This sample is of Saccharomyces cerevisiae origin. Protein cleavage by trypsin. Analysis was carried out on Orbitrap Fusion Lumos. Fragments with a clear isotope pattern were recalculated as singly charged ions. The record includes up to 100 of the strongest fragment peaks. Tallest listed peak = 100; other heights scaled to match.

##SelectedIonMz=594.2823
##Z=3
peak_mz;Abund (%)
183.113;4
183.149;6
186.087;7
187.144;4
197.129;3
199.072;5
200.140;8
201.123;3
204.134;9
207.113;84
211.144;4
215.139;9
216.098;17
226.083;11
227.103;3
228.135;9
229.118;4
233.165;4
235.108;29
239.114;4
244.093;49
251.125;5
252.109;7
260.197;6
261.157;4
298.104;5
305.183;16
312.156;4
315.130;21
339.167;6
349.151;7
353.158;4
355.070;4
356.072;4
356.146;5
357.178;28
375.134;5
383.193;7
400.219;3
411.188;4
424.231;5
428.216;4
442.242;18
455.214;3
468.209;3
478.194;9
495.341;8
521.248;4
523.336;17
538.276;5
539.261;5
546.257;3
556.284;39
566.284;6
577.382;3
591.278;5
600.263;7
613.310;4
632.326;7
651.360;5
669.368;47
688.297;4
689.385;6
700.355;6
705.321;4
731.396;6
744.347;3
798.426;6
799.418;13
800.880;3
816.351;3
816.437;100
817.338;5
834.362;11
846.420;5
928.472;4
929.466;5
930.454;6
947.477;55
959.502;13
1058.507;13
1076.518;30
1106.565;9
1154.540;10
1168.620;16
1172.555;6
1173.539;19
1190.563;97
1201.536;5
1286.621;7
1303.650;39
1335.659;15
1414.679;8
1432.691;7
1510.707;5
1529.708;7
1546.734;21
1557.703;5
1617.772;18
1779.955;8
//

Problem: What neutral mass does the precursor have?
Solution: Subtract 1.00728 from the m/z and multiply the result by 3: 1779.825 Da.

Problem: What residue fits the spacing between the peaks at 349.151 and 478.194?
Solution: Observed difference: 129.043. Matching residue: glutamate (E). Residue mass: 129.043.

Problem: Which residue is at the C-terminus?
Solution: Lysine, written K.

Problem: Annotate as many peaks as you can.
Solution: 204.13 (y2 +GK), 305.18 (y3 +T), 442.24 (y4 +H), 556.28 (y5 +N), 669.37 (y6 +I), 816.44 (y7 +F), 947.48 (y8 +M), 1076.52 (y9 +E), 1190.56 (y10 +N), 1303.65 (y11 +I), 1432.69 (y12 +E), 1546.73 (y13 +N), 1617.77 (y14 +A), 235.11 (b2 +YA), 349.15 (b3 +N), 478.19 (b4 +E), 591.28 (b5 +I), 705.32 (b6 +N), 834.36 (b7 +E), 424.23 (y4-H2O), 538.28 (y5-H2O), 539.26 (y5-NH3), 651.36 (y6-H2O), 798.43 (y7-H2O), 799.42 (y7-NH3), 929.47 (y8-H2O), 930.45 (y8-NH3), 1058.51 (y9-H2O), 1172.56 (y10-H2O), 1173.54 (y10-NH3), 1286.62 (y11-NH3), 1414.68 (y12-H2O), 1529.71 (y13-NH3), 800.88 (y14-NH3++), 688.30 (b6-NH3), 816.35 (b7-H2O), 817.34 (b7-NH3), 207.11 (a2), 186.09 (int AN), 200.14 (int IN-CO), 216.10 (int NE-CO), 226.08 (int NE-H2O), 228.14 (int IN), 239.11 (int HT), 244.09 (int NE), 252.11 (int NH), 315.13 (int ANE), 339.17 (int NEI-H2O), 353.16 (int NHT), 357.18 (int NEI), 375.13 (int NEM), 428.22 (int ANEI)

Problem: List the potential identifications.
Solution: YANEINEMFINHTGK (high)

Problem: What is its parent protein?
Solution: Transcription elongation factor SPT6 (SPT6, P23615), residues 477 to 491.

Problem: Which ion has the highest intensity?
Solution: That's y7 at m/z 816.437, in other words the last 7 residues (FINHTGK), charge 1+.

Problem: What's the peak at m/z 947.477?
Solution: The peak at m/z 947.477 is the ion y8, which here means the last 8 residues (MFINHTGK), charge 1+.